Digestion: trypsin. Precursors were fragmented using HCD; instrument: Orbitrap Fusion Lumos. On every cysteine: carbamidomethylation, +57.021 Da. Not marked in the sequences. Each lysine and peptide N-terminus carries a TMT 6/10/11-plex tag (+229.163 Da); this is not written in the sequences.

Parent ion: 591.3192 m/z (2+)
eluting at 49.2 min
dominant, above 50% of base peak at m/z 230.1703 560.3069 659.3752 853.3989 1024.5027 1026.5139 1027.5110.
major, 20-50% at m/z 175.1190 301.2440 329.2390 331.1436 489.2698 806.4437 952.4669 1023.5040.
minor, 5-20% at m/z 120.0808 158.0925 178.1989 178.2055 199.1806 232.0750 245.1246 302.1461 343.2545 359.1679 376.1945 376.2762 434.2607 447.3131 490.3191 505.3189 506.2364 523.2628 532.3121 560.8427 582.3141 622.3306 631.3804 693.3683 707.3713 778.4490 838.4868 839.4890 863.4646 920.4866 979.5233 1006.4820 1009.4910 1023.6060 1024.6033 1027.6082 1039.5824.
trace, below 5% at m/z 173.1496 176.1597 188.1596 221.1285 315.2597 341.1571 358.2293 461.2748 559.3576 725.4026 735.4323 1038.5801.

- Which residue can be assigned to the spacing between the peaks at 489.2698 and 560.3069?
  That is a gap of 71.0371, so it matches alanine (A) (residue mass 71.0371).

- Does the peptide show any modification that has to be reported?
  No, none.

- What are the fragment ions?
  tag ion = 230.1703 | b4 = 659.3752 | y8 = 853.3989 | b3 = 560.3069 | a1 = 301.2440 | b2 = 489.2698 | y1 = 175.1190 | b1 = 329.2390 | b5 = 806.4437 | internal-CAV = 331.1436 | b6 = 863.4646 | b7 = 920.4866 | y7 = 693.3683 | immonium F = 120.0808 | a3 = 532.3121 | a4 = 631.3804 | y5-NH3 = 506.2364 | y5 = 523.2628 | parent-H2O++ = 582.3141 | y1-NH3 = 158.0925 | y4-NH3 = 359.1679 | y6 = 622.3306 | y2-NH3 = 245.1246 | y3-NH3 = 302.1461 | internal-CA = 232.0750 | a5 = 778.4490 | y4 = 376.1945 | a2 = 461.2748

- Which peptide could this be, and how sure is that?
  VCAVFGGSR - 0.99

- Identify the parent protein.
  3-oxoacyl-[acyl-carrier-protein] reductase (Cbr4, Q91VT4), residues 4 to 12.

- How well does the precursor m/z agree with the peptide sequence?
  The expected m/z is 591.3186, making the error +1.1 ppm.